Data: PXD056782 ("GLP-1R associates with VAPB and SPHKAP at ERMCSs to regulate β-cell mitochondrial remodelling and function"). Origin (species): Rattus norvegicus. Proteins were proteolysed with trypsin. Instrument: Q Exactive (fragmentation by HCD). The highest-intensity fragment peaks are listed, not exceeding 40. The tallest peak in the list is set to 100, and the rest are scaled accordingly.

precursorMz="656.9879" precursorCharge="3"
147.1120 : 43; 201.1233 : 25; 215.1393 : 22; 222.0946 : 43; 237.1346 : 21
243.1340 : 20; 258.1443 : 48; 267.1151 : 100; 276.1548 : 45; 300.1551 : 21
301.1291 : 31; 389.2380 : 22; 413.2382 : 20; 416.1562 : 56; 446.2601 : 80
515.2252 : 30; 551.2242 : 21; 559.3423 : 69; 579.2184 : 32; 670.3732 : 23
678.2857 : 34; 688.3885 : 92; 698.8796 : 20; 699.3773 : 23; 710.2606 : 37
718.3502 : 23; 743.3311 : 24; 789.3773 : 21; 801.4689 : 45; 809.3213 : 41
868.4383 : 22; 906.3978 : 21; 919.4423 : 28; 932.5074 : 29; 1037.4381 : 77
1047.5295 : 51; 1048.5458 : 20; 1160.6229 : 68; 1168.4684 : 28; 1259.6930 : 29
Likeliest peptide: MYDYHVLDMIELGIEK (prob. 0.99)
Mods: none; Theoretical neutral mass: 1967.9373 Da; Precursor mass error: +2.3 ppm; Share of listed intensity explained: 83%; Cleavages seen: 13 of 15; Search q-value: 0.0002; Order not fixed by the main ion series: Y2-Y4
Matched peaks:
ion	m/z
y1	147.1120
int. IE-CO	215.1393
int. HV	237.1346
int. IE	243.1340
y2-H2O	258.1443
a2	267.1151
y2	276.1548
int. ELG	300.1551
int. YH	301.1291
y3	389.2380
int. IELG	413.2382
int. DYH	416.1562
y4	446.2601
int. DYHV	515.2252
y5	559.3423
int. YDYH	579.2184
y6-H2O	670.3732
y6	688.3885
y12++	698.8796
y12++ isotope	699.3773
b5	710.2606
y7	801.4689
b6	809.3213
y15++	919.4423
y8	932.5074
b8	1037.4381
y9	1047.5295
y10	1160.6229
b9	1168.4684
y11	1259.6930